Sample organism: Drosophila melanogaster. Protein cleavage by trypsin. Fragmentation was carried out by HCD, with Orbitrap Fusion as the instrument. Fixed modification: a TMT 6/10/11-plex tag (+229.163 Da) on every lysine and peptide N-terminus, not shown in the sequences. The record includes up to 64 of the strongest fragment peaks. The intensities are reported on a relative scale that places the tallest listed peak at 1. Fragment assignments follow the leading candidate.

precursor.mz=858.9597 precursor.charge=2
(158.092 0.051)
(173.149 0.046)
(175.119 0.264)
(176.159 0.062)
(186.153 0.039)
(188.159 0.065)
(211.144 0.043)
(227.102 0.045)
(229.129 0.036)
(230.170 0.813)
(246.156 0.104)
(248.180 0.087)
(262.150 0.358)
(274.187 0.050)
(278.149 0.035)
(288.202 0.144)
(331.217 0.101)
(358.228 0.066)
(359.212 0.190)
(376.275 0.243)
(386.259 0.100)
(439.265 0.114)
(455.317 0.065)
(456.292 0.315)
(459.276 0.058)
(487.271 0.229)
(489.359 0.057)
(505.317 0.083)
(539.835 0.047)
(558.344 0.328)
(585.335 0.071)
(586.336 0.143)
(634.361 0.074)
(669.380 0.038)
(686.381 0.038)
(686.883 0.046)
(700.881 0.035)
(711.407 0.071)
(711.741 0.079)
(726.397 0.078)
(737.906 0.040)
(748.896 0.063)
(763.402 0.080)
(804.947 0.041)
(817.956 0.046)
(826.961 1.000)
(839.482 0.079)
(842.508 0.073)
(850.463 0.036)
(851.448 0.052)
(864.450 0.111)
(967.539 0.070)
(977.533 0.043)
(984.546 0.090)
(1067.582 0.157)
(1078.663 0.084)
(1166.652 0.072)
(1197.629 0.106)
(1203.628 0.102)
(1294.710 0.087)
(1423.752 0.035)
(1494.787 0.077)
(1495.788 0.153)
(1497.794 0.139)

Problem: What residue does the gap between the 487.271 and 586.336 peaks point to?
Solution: It works out to 99.065, which fits valine (V) (residue mass 99.068).

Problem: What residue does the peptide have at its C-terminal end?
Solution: That is arginine (R).

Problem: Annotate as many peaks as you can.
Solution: 158.09 (y1-17), 175.12 (y1), 229.13 (y2-17), 230.17 (whole tag), 246.16 (y2), 331.22 (a1), 359.21 (b1), 439.27 (y4-17), 456.29 (y4), 459.28 (a2), 487.27 (b2), 558.34 (a3), 585.34 (y5), 586.34 (b3), 669.38 (b4-64), 686.38 (y6), 726.40 (b5-64), 826.96 (precursor-64(2+)), 839.48 (b6-64), 967.54 (b7-64), 984.55 (y9), 1067.58 (y10-64), 1166.65 (y11-64), 1197.63 (b9-64), 1294.71 (y12-64)

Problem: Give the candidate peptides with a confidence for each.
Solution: EQVM[Oxidation]GLQTEPLAR - high

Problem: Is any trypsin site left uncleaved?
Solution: None were missed.

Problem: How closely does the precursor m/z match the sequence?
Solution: Compared with the calculated m/z (858.9612), the error amounts to -1.8 ppm.